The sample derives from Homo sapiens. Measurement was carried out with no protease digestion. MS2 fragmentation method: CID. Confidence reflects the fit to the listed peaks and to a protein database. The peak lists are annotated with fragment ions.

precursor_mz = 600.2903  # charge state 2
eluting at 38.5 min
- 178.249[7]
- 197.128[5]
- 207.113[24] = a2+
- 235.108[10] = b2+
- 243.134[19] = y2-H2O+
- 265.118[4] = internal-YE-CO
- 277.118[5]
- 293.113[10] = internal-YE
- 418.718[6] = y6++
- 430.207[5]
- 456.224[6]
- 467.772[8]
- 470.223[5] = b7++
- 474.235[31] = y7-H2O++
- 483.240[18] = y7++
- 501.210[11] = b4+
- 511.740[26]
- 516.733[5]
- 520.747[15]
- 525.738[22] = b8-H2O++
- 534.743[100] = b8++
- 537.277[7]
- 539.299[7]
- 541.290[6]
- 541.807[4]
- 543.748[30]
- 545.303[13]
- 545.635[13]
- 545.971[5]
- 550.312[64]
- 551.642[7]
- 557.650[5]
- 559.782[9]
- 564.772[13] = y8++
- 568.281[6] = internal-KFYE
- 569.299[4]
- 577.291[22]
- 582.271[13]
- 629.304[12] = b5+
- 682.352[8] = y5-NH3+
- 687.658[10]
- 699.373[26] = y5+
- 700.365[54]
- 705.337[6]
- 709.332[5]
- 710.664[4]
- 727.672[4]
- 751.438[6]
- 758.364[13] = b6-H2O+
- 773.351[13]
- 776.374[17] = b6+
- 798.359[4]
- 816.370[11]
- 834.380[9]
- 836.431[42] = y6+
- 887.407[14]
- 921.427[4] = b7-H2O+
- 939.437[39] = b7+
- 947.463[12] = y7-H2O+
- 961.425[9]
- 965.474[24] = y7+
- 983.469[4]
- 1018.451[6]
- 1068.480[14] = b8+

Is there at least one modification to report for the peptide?
No, none.

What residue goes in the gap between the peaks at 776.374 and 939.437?
It works out to 163.063, which fits tyrosine (Y) (residue mass 163.063).

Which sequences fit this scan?
#1 AYEHKFYEI, 99%